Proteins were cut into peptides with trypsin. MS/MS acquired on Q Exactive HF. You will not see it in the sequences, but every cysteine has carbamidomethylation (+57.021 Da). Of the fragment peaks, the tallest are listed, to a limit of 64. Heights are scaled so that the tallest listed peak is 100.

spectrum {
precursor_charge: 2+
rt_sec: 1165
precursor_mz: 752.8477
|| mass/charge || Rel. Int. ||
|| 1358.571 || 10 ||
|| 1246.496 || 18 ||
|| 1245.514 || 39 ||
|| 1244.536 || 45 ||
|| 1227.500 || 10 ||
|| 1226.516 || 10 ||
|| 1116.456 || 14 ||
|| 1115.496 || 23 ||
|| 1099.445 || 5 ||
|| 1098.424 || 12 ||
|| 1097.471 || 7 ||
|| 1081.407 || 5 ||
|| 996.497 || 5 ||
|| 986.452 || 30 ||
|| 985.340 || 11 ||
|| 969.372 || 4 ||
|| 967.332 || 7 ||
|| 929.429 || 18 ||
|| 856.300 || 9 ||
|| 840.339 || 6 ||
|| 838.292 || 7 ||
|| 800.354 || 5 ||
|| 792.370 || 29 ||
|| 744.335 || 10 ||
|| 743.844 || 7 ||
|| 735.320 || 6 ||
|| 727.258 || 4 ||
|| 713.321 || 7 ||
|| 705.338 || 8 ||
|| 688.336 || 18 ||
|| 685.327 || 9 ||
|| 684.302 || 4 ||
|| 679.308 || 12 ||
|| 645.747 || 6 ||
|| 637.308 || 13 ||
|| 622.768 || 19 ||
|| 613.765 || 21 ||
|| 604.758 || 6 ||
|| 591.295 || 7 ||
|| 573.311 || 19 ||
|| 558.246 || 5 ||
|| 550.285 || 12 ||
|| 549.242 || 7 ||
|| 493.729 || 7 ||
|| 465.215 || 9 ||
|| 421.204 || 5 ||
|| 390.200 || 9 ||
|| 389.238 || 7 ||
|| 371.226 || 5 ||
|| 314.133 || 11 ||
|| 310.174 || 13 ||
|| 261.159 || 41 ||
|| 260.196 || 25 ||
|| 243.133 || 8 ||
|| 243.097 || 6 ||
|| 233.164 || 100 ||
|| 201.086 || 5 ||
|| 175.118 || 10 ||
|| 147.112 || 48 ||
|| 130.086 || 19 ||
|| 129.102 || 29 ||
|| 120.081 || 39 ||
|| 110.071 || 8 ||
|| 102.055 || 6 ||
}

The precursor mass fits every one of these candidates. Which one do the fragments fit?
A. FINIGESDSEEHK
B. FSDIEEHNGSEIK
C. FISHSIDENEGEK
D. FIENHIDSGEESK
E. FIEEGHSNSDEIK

Candidate E. How many b and y ions does each candidate match? 6 for A, 7 for B, 8 for C, 10 for D and 21 for E.

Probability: 0.99
What each peak is:
102.055 → imm. E
110.071 → imm. H
120.081 → imm. F
129.102 → y1-H2O
130.086 → y1-NH3
147.112 → y1
233.164 → a2
243.133 → internal-IE
260.196 → y2
261.159 → b2
371.226 → y3-H2O
389.238 → y3
390.200 → b3
465.215 → y8++
493.729 → y9++
549.242 → y10-H2O++
558.246 → y10++
591.295 → y5
613.765 → y11-H2O++
622.768 → y11++
679.308 → y12++
685.327 → a6
705.338 → y6
713.321 → b6
743.844 → precursor-H2O++
744.335 → precursor-NH3++
792.370 → y7
800.354 → b7
929.429 → y8
986.452 → y9
1097.471 → y10-H2O
1115.496 → y10
1116.456 → b10
1226.516 → y11-H2O
1227.500 → b11-H2O
1244.536 → y11
1358.571 → b12